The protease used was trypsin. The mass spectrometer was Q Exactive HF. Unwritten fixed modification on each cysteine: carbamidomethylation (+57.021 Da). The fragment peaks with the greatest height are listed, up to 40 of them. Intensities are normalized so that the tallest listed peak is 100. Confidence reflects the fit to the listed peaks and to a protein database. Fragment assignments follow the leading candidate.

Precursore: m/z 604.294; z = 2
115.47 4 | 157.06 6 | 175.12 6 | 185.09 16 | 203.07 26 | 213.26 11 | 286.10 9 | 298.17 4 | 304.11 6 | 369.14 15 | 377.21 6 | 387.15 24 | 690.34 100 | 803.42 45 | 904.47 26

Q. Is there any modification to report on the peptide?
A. None.

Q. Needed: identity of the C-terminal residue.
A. Arginine, symbol R.

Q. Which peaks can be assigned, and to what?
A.
175.12	y1
185.09	int(SP)
203.07	b2
286.10	b3-H2O
304.11	b3
377.21	y3
387.15	b4-H2O
690.34	y6
803.42	y7
904.47	y8

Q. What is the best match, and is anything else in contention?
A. SDTTLSPETTR
Est. probability: 99%
Alternatives: none found

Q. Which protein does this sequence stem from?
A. Iron-sulfur cluster insertion protein ErpA (erpA, A0ACD4BA84, Microbacterium maritypicum), residues 2 to 12.

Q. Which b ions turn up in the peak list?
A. b2 and b3.